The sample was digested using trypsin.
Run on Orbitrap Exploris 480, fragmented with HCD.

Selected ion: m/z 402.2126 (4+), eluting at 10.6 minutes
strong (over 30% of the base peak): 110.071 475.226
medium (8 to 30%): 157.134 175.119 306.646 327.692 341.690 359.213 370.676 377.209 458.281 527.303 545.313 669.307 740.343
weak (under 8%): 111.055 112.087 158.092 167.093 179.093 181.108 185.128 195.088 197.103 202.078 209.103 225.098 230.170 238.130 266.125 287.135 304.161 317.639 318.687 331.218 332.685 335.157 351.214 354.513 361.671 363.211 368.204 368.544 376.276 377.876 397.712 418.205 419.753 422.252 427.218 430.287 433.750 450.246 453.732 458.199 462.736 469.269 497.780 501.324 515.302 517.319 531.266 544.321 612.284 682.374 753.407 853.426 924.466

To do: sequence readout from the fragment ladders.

The precursor has m/z 402.2126 and charge 4+, which gives a neutral mass of 1604.821 Da.

Beginning at water plus a proton (19.018), read the y ions from the C-terminus:
y1 175.119: +156.101 = R
y2 304.161: +129.042 = E
y3 418.205: +114.044 = N
y4 475.226: +57.021 = G
y5 612.284: +137.058 = H
y6 669.307: +57.023 = G
y7 740.343: +71.036 = A
y8 853.426: +113.083 = L/I
y9 924.466: +71.040 = A
The whole peptide (MH+) lies 681.36 above the last y ion, matching a gap that this step does not resolve

b ladder from the N-terminus, baseline proton = 1.007:
b1 359.213: +358.206 = E with the terminal +229.16
b2 458.281: +99.068 = V
b3 545.313: +87.032 = S
b4 682.374: +137.061 = H
b5 753.407: +71.033 = A

The peptide that matches is [TMT6plex]-EVSHALAGHGNER, with a calculated mass of 1604.822 Da. The masses do not tell L from I, so that choice is not read from the ladders.

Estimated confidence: almost certain, 99%
Fragment assignments: H immonium (110.071); R-NH3 immonium (112.087); int AL-CO (157.134); y1-NH3+ (158.092); int GH-CO (167.093); y1+ (175.119); int HA-CO (181.108); int AL (185.128); int GH (195.088); int SH-CO (197.103); int HA (209.103); int SH (225.098); whole tag (230.170); int AGH (266.125); y2-NH3+ (287.135); y2+ (304.161); y5++ (306.646); a1+ (331.218); b4-H2O++ (332.685); y6++ (335.157); b4++ (341.690); y10+++ (354.513); b1+ (359.213); y7-H2O++ (361.671); b5-H2O++ (368.204); y7++ (370.676); b5++ (377.209); b9+++ (377.876); precursor-H2O++++ (397.712); y3+ (418.205); y8++ (427.218); a2+ (430.287); b6++ (433.750); y9-H2O++ (453.732); y4-NH3+ (458.199); b2+ (458.281); y9++ (462.736); b7++ (469.269); y4+ (475.226); b8++ (497.780); a3+ (517.319); b3-H2O+ (527.303); y10++ (531.266); b3+ (545.313); y5+ (612.284); y6+ (669.307); b4+ (682.374); y7+ (740.343); b5+ (753.407); y8+ (853.426); y9+ (924.466)